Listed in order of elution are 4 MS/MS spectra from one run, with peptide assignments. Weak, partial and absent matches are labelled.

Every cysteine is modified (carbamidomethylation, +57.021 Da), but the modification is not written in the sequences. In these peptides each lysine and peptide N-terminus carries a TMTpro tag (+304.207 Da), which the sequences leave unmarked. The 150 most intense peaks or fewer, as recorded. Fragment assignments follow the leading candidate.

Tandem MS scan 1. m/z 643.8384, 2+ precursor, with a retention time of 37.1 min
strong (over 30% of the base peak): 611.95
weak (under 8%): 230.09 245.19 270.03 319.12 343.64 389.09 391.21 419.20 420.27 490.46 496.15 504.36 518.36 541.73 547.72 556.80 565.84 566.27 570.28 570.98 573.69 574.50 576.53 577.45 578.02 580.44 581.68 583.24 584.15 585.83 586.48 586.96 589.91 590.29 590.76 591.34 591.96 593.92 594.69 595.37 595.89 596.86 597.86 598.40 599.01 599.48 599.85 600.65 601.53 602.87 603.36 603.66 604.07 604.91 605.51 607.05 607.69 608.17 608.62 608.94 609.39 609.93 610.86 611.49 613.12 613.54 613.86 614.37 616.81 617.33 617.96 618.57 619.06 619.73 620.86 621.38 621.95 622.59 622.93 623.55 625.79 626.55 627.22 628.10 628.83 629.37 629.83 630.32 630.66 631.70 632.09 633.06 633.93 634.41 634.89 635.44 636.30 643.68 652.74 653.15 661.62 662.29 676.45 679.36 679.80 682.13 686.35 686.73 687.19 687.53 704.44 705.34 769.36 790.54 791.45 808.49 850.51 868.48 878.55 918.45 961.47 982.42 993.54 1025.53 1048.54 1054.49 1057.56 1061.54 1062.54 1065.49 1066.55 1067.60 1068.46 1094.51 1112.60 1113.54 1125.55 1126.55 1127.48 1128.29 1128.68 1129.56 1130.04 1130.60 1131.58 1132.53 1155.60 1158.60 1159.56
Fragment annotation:
  634.89 precursor-H2O++
Possible peptides:
#1 NVSVSSM[Oxidation]SR - tentative

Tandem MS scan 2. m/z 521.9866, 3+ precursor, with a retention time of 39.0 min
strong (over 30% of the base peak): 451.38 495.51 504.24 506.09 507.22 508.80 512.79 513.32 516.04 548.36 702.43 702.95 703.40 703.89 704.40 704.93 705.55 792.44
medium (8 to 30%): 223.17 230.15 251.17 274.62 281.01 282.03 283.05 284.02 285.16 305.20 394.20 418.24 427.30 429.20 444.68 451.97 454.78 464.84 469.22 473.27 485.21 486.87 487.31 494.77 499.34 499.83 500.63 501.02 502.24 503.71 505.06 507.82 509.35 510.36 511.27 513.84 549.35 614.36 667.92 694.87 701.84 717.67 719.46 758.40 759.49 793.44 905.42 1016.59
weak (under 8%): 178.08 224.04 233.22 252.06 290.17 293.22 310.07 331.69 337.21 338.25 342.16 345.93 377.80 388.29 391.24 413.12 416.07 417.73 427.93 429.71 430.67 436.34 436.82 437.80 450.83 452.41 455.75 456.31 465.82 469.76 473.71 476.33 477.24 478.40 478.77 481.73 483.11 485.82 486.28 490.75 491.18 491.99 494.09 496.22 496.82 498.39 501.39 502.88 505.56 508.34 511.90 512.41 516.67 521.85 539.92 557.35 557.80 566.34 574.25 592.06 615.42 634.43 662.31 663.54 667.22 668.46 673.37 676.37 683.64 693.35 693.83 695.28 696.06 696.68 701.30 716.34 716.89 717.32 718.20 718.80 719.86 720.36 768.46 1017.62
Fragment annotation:
  451.38 y1+
  548.36 y2+
  676.37 y4+
  394.20 b5++
  444.68 b6++
  1016.59 b8+
  508.80 b8++
  504.24 a2+
  473.27 y7++ or b7++
  516.04 precursor-H2O+++
  549.35 y2+ iso1
  1017.62 b8+ iso1
Possible peptides:
#1 RASAPTGAPK - good
#2 NAEAAVRPK - speculative
More than one sequence is compatible with the scan.
Protein match: Ribonuclease E (KY5_2715c, A0A291Q8D8)
Position in protein: 145-154
Protein's organism: Streptomyces formicae
Order taken from the database: R1-P5, G7-A8

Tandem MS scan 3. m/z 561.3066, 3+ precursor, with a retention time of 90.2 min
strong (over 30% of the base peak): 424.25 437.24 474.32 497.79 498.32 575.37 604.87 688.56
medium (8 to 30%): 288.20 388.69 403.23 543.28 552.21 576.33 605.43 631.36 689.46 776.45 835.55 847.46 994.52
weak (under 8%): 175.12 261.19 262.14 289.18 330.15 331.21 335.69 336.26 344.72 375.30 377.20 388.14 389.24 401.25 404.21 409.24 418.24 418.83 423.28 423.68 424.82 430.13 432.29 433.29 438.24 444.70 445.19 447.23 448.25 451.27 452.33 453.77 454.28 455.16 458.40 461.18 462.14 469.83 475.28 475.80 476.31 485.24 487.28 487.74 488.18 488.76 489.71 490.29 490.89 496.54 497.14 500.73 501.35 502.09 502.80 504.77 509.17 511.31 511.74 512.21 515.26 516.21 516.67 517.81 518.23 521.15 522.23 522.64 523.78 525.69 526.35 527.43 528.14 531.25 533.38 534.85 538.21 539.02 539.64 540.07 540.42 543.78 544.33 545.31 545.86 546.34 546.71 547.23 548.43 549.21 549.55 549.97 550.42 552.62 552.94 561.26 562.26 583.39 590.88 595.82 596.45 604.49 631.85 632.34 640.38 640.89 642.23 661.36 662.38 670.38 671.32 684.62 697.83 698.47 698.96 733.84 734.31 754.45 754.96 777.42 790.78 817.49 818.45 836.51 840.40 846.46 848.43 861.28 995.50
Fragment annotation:
  175.12 y1+
  288.20 y2+
  403.23 y3+
  474.32 y4+
  575.37 y5+
  688.56 y6+
  835.55 y7+
  418.24 y7++
  453.77 y8++
  447.23 b2+
  661.36 b4+
  776.45 b5+
  388.69 b5++
  847.46 b6+
  424.25 b6++
  994.52 b7+
  497.79 b7++
  604.87 b9++
  754.45 b12++
  631.36 b10-H2O++
  404.21 y3+ iso1
  475.28 y4+ iso1
  576.33 y5+ iso1
  662.38 b4+ iso1
  689.46 y6+ iso1
  777.42 b5+ iso1
  836.51 y7+ iso1
  848.43 b6+ iso1
  995.50 b7+ iso1
Possible peptides:
#1 AADVDAFLTADLR - firm
Protein match: GTP cyclohydrolase 1 type 2 homolog (KY5_2360c, A0A291Q753)
Position in protein: 198-210
Protein's organism: Streptomyces formicae
Order taken from the database: A1-A2, D3-V4

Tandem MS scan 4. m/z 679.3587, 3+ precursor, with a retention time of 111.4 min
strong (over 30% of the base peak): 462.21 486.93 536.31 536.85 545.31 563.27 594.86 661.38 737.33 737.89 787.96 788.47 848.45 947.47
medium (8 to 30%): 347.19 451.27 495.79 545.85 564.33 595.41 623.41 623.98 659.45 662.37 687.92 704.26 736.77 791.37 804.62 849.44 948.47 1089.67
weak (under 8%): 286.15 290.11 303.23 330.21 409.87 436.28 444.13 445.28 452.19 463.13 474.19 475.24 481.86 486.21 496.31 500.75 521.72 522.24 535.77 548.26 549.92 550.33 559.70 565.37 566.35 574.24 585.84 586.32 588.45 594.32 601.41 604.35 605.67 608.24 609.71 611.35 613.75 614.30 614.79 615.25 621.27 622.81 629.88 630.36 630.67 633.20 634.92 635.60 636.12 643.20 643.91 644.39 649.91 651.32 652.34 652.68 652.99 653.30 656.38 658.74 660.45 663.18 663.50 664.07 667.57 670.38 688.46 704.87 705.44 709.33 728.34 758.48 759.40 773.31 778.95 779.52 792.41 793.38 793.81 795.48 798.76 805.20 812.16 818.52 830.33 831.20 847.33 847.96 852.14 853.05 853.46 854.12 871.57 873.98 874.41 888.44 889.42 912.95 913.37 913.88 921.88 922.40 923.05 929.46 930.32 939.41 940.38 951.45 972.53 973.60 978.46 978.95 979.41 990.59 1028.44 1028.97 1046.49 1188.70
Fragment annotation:
  290.11 y2+
  347.19 y3+
  462.21 y4+
  563.27 y5+
  662.37 y6+
  791.37 y7+
  848.45 y8+
  947.47 y9+
  1046.49 y10+
  818.52 b4+
  990.59 b6+
  495.79 b6++
  1089.67 b7+
  1188.70 b8+
  594.86 b8++
  623.41 b9++
  687.92 b10++
  737.33 b11++
  787.96 b12++
  545.31 b7++ or y5-H2O+
  463.13 y4+ iso1
  564.33 y5+ iso1
  663.18 y6+ iso1
  792.41 y7+ iso1
  849.44 y8+ iso1
  948.47 y9+ iso1
Possible peptides:
#1 WDVIATVVGEVTDGDR - firm
Protein match: Phosphoribosylformylglycinamidine synthase subunit PurL (purL, A0A291QBA2)
Position in protein: 346-361
Protein's organism: Streptomyces formicae
Order taken from the database: W1-I4, A5-T6, D15-R16

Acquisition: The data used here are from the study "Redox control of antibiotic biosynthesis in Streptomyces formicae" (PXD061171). Sample source (organism): Streptomyces formicae. Sample details: material: whole-cell biomass; medium: SFM agar; time: 5 days growth. Digestion: trypsin. Fragmentation: CID; instrument: Orbitrap Eclipse. Fragments were measured at unit resolution, so match them within 0.5 m/z.